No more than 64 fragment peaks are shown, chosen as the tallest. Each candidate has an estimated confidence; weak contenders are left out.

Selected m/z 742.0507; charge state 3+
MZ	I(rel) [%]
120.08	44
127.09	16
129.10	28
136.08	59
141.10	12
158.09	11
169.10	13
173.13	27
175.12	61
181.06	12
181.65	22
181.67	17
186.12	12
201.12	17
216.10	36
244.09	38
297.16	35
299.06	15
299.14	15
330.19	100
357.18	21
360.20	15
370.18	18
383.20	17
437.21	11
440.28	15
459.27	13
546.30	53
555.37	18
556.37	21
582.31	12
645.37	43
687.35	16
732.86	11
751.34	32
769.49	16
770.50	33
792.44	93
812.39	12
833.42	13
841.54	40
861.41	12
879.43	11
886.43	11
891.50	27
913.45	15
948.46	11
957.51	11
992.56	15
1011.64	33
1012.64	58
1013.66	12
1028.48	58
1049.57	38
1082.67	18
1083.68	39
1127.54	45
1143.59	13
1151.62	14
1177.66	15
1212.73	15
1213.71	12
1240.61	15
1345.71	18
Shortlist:
#1 SQTAAYGSLPAQGTVFVSVANR [0.99]
Mods: none
Chemical formula: C97H154N28O32
Monoisotopic mass: 2223.1284 Da
Backbone bonds with an ion: 12 of 21
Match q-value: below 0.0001
Measured neutral mass: 2223.130 Da
Residues the ladder does not order: S1-Q2, T3-L9, P10-A11, A20-N21
Fragment matches:
ion	m/z
y7	792.44
y1	175.12
immonium Y	136.08
y5	546.30
immonium F	120.08
y6	645.37
y10	1049.57
b2	216.10
internal-PAQ	297.16
y8	891.50
y13	1345.71
b4-H2O	370.18
b3-H2O	299.14
y3	360.20
y11	1177.66
y9	992.56
y4	459.27
b9-H2O	861.41
b9	879.43
y1-NH3	158.09

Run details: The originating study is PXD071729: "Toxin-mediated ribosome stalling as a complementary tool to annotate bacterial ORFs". Species: Mycobacterium tuberculosis H37Rv. Proteins were cut into peptides with trypsin. MS/MS acquired on Orbitrap Eclipse.